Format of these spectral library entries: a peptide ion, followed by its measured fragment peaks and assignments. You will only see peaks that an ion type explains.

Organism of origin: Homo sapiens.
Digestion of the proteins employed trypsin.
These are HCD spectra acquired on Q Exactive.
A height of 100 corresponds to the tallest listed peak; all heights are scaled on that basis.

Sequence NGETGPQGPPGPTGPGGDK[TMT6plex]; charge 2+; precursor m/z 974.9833
101.072 5 imm. Q
155.082 19 int(GP)
172.072 5 b2
198.124 2 int(PQ-CO)
226.119 24 int(PQ)
230.171 44 intact tag
252.134 8 int(GPP)
283.140 17 int(GPQ)
301.115 8 b3
309.159 2 int(GPPG)
340.160 7 int(GPQG)
376.277 68 y1
384.149 3 b4-H2O
402.164 3 b4
442.159 6 b5-NH3
459.188 5 b5
491.306 5 y2
507.260 4 int(PPGPTG)
507.776 5 y9^2+
548.327 9 y3
556.303 19 y10^2+
604.829 100 y11^2+
633.340 16 y12^2+
702.401 49 y5
723.307 4 b8-H2O
737.380 5 y14-NH3^2+
745.894 7 y14^2+
759.420 52 y6
774.412 5 y15^2+
860.472 10 y7
939.512 6 y8-H2O
957.524 73 y8
996.530 2 y9-H2O
1014.545 43 y9
1111.597 79 y10
1190.639 4 y11-H2O
1208.651 44 y11
1247.654 2 y12-H2O
1265.671 32 y12
1393.724 2 y13
ID confidence: 0.99

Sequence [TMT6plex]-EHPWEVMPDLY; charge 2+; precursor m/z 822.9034
102.056 25 imm. E
104.053 7 imm. M
110.072 45 imm. H
136.076 26 imm. Y
159.092 12 imm. W
182.081 9 y1
230.171 61 intact tag
295.165 12 y2
326.171 27 int(PDL)
344.128 13 int(MPD)
359.213 29 b1
413.183 16 int(PWE)
454.728 94 b5^2+
468.278 18 a2
496.273 100 b2
504.263 37 b6^2+
507.246 11 y4
512.253 11 int(PWEV)
593.324 9 b3
751.411 12 a4
779.402 15 b4
908.449 50 b5
979.526 11 a6
1007.520 27 b6
1138.550 13 b7
ID confidence: 0.99